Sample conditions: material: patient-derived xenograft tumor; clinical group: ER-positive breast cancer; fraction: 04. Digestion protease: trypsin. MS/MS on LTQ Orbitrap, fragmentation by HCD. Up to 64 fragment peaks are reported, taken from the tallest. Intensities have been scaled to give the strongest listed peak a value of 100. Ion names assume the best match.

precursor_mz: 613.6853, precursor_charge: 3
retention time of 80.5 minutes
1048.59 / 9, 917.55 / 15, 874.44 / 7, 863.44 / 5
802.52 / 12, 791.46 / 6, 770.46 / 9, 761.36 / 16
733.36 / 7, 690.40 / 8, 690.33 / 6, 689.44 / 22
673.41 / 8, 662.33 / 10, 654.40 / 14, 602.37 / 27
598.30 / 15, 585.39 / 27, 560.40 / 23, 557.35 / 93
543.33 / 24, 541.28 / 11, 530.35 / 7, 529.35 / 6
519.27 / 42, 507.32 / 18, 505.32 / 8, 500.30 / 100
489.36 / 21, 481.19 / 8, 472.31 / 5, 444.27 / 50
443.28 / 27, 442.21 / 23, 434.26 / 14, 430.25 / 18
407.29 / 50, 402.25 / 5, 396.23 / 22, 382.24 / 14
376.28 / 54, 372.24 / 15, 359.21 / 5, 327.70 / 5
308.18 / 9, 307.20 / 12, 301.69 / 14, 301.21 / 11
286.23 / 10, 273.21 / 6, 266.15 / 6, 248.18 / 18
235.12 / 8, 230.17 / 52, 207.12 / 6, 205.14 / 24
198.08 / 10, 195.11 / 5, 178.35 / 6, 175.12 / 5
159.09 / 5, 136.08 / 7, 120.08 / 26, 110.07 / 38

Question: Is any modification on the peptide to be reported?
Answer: Yes, the peptide has a TMT 6/10/11-plex tag on the N-terminus and a TMT 6/10/11-plex tag on K12.

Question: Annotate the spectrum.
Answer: 376.28 y1 +K[TMT6plex], 489.36 y2 +L, 560.40 y3 +A, 689.44 y4 +E, 802.52 y5 +I, 917.55 y6 +D, 1048.59 y7 +M, 444.27 b2 +[TMT6plex]-VD, 557.35 b3 +I, 654.40 b4 +P, 791.46 b5 +H, 396.23 b5^2+, 519.27 b7^2+ +MD, 529.35 a3, 481.19 internal-PHMD, 110.07 imm. H, 230.17 whole tag

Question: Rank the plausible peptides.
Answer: [TMT6plex]-VDIPHMDIEALK[TMT6plex], probability 99%